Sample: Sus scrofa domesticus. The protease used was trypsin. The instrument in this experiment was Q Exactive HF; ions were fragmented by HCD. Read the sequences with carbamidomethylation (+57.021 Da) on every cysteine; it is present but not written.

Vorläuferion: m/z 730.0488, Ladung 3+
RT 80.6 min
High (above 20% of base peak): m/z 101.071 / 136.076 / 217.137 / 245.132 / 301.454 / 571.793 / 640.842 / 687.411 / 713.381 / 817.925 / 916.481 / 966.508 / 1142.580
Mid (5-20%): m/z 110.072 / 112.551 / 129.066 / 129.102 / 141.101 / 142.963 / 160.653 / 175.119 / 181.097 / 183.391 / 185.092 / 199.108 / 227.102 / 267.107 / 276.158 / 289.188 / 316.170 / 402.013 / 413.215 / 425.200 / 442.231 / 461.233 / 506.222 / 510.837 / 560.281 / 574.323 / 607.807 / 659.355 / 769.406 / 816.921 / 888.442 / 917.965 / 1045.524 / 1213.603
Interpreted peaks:
y1 175.119
y12^2+ 640.842
y15^2+ 769.406
y16^2+ 817.925
y19^2+ 966.508
b2 129.066
a2 101.071
What it could be:
#1 GAQPSIPAADGSVPVVRPCPGR (90%)
Mods: only the fixed ones | Calculated mass: 2187.1219 Da | Matched intensity: 26% | Bond coverage: 6 of 21 | Precursor neutral mass: 2187.125 Da